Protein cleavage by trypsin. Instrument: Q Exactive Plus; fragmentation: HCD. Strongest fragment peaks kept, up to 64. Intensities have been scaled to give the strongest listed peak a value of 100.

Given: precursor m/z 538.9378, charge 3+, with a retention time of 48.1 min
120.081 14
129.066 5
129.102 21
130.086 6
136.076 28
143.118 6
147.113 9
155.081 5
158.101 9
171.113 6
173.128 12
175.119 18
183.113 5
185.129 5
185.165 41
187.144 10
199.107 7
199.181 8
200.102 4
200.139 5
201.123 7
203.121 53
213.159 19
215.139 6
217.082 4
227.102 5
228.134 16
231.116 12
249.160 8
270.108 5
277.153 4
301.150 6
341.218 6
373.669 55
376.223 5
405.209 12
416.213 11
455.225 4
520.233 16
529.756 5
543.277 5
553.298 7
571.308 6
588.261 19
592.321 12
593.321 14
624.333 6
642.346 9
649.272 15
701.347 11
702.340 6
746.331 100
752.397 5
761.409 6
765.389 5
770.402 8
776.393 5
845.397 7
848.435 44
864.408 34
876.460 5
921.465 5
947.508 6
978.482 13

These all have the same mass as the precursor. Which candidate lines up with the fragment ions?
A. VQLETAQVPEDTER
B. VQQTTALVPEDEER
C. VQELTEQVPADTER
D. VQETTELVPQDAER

VQLETAQVPEDTER (A). Ion types: b and y; matched: 12 for A, 2 for B, 5 for C and 2 for D.

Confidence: 0.99
Matched peaks: 746.331 (y(6)), 373.669 (y(6)(2+)), 175.119 (y(1)), 228.134 (b(2)), 520.233 (y(4)), 649.272 (y(5)), 405.209 (y(3)), 642.346 (b(6)), 770.402 (b(7)), 845.397 (y(7)), 553.298 (b(5)-H2O), 341.218 (b(3)), 571.308 (b(5)), 301.150 (internal-TAQ), 624.333 (b(6)-H2O), 200.139 (a(2)), 752.397 (b(7)-H2O)
Apparently also in the isolation window: LVYLGDGPDK, charge 2, m/z 538.79; its peaks: 147.113 (y(1)), 213.159 (b(2)), 376.223 (b(3)), 416.213 (y(4)), 588.261 (y(6)), 701.347 (y(7)), 864.408 (y(8))